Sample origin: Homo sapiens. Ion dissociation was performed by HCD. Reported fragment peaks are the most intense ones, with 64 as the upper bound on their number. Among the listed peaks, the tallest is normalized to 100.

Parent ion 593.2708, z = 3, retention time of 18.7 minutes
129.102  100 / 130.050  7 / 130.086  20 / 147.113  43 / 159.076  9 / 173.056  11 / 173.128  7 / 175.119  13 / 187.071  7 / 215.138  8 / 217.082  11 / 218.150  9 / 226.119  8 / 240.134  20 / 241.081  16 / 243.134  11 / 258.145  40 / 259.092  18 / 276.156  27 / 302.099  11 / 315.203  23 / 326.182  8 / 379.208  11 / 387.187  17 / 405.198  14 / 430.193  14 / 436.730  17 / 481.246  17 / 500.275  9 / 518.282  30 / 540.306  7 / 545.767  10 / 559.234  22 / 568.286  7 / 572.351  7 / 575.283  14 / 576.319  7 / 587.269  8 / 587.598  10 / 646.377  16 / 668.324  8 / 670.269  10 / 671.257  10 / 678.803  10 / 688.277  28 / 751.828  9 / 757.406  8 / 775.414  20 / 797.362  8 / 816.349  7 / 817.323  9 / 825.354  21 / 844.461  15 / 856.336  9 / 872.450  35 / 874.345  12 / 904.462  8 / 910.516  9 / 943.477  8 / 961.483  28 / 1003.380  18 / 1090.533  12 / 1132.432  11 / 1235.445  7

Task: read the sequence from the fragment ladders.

The precursor at m/z 593.2708, charge 3+, has a neutral mass of 1776.791 Da.

The y series is read from the C-terminus and starts from water plus a proton (19.018):
y1 147.113: +128.095 = K
y2 276.156: +129.043 = E
y3 405.198: +129.042 = E
y4 518.282: +113.084 = L/I
y5 646.377: +128.095 = K
y6 775.414: +129.037 = E
y7 904.462: +129.048 = E
y8 961.483: +57.021 = G
y9 1090.533: +129.050 = E
Going from the last y ion to the whole peptide (MH+): 687.26 = an unread stretch

The b-ion series, read from the N-terminus, with a start of 1.007 (one proton):
b 430.193: +429.186 = an unread stretch
b 559.234: +129.041 = E
b 688.277: +129.043 = E
b 817.323: +129.046 = E
b 874.345: +57.022 = G
b 1003.380: +129.035 = E
b 1132.432: +129.052 = E

Together the steps give [429.186]EEEGEEKLEEK, with each open stretch written as its mass. Any L could be I.

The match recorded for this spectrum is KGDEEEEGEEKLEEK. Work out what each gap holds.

The gap of 429.186 is KGDE, calculated 429.186.
Peptide mass: 1776.790 Da (calculated).

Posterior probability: 99%
Labelled peaks: 147.113 [y1] | 276.156 [y2] | 405.198 [y3] | 518.282 [y4] | 646.377 [y5] | 775.414 [y6] | 904.462 [y7] | 961.483 [y8] | 481.246 [y8^2] | 1090.533 [y9] | 545.767 [y9^2] | 825.354 [y14^2] | 430.193 [b4] | 559.234 [b5] | 688.277 [b6] | 817.323 [b7] | 874.345 [b8] | 1003.380 [b9] | 1132.432 [b10] | 751.828 [b13^2] | 816.349 [b14^2] | 129.102 [y1-H2O] | 130.086 [y1-NH3] | 258.145 [y2-H2O] | 387.187 [y3-H2O] | 500.275 [y4-H2O] | 757.406 [y6-H2O] | 379.208 [y6-H2O^2] | 943.477 [y8-H2O] | 670.269 [b6-H2O] | 671.257 [b6-NH3] | 856.336 [b8-H2O] | 587.269 [p-H2O^3] | 587.598 [p-NH3^3] | 159.076 [int. EG-CO] | 173.056 [int. GD] | 187.071 [int. EG] | 215.138 [int. LE-CO] | 241.081 [int. EE-H2O] | 243.134 [int. LE] | 259.092 [int. EE] | 302.099 [int. GDE]